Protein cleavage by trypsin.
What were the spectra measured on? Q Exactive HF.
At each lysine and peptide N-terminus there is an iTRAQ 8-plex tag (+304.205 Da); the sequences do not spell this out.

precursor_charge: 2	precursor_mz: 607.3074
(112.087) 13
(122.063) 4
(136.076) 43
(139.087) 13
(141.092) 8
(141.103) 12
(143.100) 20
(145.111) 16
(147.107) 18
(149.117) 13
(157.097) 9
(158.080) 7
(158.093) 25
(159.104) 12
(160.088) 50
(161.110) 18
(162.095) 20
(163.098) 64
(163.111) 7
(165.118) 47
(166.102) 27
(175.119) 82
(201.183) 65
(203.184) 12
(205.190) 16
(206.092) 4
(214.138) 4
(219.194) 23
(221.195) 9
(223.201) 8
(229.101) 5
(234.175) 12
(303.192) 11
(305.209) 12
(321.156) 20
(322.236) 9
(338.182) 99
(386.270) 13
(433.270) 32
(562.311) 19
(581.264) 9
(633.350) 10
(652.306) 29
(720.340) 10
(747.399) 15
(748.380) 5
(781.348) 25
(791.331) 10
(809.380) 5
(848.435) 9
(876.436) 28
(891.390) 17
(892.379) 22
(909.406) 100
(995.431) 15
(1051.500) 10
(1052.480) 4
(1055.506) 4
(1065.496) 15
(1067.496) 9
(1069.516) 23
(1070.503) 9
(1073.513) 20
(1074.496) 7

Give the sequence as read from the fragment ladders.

The precursor, m/z 607.3074 with charge state 2+, has neutral mass 1212.600 Da.

y ions read from the C-terminal end; the starting point is water plus a proton (19.018):
y1 175.119: +156.101 = R
y2 338.182: +163.063 = Y
y4 581.264: +243.082 = a gap that fits D + Q, or E + N, or G + W (order open)
y5 652.306: +71.042 = A
y6 781.348: +129.042 = E
Gap from the last y ion to MH+: 432.26 = Q with the terminal +304.21

b series | from N-terminus | start H+ (1.007):
b1 433.270: +432.263 = Q with the terminal +304.21
b2 562.311: +129.041 = E
b3 633.350: +71.039 = A
b4 747.399: +114.049 = N
b5 876.436: +129.037 = E
From the final b ion to the whole peptide (MH+ minus water): 319.16 = a gap that fits R + Y (order open)

The spectrum matches QEANEYR, whose calculated mass is 1212.604 Da.

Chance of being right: 99%
Interpreted peaks:
m/z 112.087: immonium R-NH3
m/z 136.076: immonium Y
m/z 158.093: y1-NH3
m/z 175.119: y1
m/z 321.156: y2-NH3
m/z 338.182: y2
m/z 433.270: b1
m/z 562.311: b2
m/z 581.264: y4
m/z 633.350: b3
m/z 652.306: y5
m/z 747.399: b4
m/z 781.348: y6
m/z 848.435: a5
m/z 876.436: b5